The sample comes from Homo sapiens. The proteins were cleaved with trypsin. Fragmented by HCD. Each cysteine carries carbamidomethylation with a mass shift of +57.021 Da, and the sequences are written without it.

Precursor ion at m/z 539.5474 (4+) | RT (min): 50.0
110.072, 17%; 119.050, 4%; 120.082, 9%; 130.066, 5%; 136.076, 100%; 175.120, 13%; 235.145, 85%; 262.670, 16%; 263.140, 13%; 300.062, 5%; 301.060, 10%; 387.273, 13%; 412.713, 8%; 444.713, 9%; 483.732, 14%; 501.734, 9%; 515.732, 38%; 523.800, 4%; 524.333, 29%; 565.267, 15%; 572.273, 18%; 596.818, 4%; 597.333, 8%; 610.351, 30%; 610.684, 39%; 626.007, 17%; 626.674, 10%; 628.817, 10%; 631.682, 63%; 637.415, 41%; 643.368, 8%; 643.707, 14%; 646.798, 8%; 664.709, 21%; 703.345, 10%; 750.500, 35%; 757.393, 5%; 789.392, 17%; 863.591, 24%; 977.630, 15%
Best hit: YVFDRVNM[Oxidation]HNLLIHLVR
Probability correct: 0.99
Competing matches: -
PTMs: oxidation on M8 | Monoisotopic mass: 2154.1520 Da | Error: +3.9 ppm | Bonds covered: 9 of 16 | Protein match: Coiled-coil domain-containing protein 183 (CCDC183, Q5T5S1) | Location: 99-115 | Measured neutral mass: 2154.160 Da
What each peak is:
- imm Y, 136.076
- a2, 235.145
- y15(3+), 631.682
- y5, 637.415
- y6, 750.500
- y4, 524.333
- y7, 863.591
- y16(3+), 664.709
- imm H, 110.072
- y4(2+), 262.670
- y8, 977.630
- y3, 387.273
- y1, 175.120
- b2, 263.140
- b11(2+), 703.345
- imm F, 120.082
- b10(2+), 646.798